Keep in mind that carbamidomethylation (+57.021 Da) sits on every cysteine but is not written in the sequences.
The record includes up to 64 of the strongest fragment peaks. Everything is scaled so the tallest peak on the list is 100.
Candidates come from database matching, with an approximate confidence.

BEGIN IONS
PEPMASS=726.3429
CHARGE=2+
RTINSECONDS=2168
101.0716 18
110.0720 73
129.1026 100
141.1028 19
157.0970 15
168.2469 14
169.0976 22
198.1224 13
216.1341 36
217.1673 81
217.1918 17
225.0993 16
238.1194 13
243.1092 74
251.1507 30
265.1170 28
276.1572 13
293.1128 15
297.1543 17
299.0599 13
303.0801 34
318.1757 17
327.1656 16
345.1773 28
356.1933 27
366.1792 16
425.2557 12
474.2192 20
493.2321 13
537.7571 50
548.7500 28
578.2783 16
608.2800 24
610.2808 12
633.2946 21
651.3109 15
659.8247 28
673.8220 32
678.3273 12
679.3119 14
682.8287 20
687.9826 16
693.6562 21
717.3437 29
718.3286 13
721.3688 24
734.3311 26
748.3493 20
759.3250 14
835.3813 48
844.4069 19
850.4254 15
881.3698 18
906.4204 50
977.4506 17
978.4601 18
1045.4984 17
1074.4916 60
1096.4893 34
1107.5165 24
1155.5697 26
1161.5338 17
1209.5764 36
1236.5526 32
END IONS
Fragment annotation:
243.1092: y2
356.1933: y3
608.2800: y5
721.3688: y6
978.4601: y8
1107.5165: y9
1236.5526: y10
682.8287: y11^2+
216.1341: b2
345.1773: b3
474.2192: b4
844.4069: b7
1096.4893: b9
548.7500: b9^2+
1209.5764: b10
673.8220: b11^2+
225.0993: y2-18
198.1224: b2-18
327.1656: b3-18
717.3437: precursor-18^2+
366.1792: int. LHD
101.0716: imm(Q)
110.0720: imm(H)
Peptide: SKEEQELHDIHS
Estimated probability: 0.99
Molecular formula: C60H94N18O24
Monoisotopic mass: 1450.6688 Da
Share of listed intensity explained: 39%
Bonds covered: 9 of 11
Protein: Neuronal membrane glycoprotein M6-a (GPM6A, P51674)
Position in protein: 256-267
Protein's organism: Homo sapiens
Precursor neutral mass: 1450.671 Da
Termini: one end was not made by the enzyme
Stretches of unproven order: Q5-E6, H8-D9

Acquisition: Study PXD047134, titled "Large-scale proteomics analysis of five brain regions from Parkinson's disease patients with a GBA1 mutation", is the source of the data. In terms of species, the sample is from Homo sapiens. The sample: material: brain tissue; clinical group: idiopathic Parkinson's disease. Proteins were cut into peptides with trypsin. Fragmentation by HCD; spectra measured on Q Exactive HF.